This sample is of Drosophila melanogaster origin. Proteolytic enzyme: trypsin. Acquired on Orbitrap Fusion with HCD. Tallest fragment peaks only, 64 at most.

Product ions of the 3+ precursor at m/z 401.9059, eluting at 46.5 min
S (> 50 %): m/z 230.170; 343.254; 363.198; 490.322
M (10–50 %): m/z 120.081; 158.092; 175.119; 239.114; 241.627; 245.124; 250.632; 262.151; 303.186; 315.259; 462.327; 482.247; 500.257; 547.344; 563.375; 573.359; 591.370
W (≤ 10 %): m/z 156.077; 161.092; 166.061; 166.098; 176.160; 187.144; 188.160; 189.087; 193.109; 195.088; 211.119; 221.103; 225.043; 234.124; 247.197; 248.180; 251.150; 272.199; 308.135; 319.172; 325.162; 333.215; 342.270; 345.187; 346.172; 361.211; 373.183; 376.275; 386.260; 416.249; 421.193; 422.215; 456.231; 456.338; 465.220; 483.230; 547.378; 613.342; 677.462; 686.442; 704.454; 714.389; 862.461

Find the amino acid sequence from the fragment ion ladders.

Precursor: m/z 401.9059; charge: 3+; neutral mass: 1202.696 Da.

y series, reading in from the C-terminus, initial value water plus a proton (19.018):
y1 175.119: +156.101 = R
y2 262.151: +87.032 = S
y3 363.198: +101.047 = T
y4 500.257: +137.059 = H
y5 613.342: +113.085 = L/I
y6 714.389: +101.047 = T
The whole peptide (MH+) lies 489.31 above the last y ion, matching a gap that fits F + L/I, after taking off the terminal +229.16 (order open)

b-ion ladder, read starting at the N-terminus, from a single proton (1.007):
b1 343.254: +342.247 = L/I with the terminal +229.16
b2 490.322: +147.068 = F
b3 591.370: +101.048 = T
b4 704.454: +113.084 = L/I

Answer: the peptide is (+229.16)-IFTIHTSR, with calculated mass 1202.697 Da. The mass differences alone cannot distinguish L from I.

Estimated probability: 0.99
Peak identities: 120.081 (Imm-F) | 158.092 (y_1-NH3+) | 161.092 (int TS-CO) | 175.119 (y_1+) | 189.087 (int TS) | 211.119 (int HT-CO) | 221.103 (int HT-H2O) | 230.170 (tag ion) | 239.114 (int HT) | 241.627 (y_4-H2O++) | 245.124 (y_2-NH3+) | 250.632 (y_4++) | 251.150 (int IH) | 262.151 (y_2+) | 315.259 (a_1+) | 343.254 (b_1+) | 345.187 (y_3-H2O+) | 346.172 (y_3-NH3+) | 363.198 (y_3+) | 462.327 (a_2+) | 482.247 (y_4-H2O+) | 483.230 (y_4-NH3+) | 490.322 (b_2+) | 500.257 (y_4+) | 563.375 (a_3+) | 573.359 (b_3-H2O+) | 591.370 (b_3+) | 613.342 (y_5+) | 686.442 (b_4-H2O+) | 704.454 (b_4+) | 714.389 (y_6+)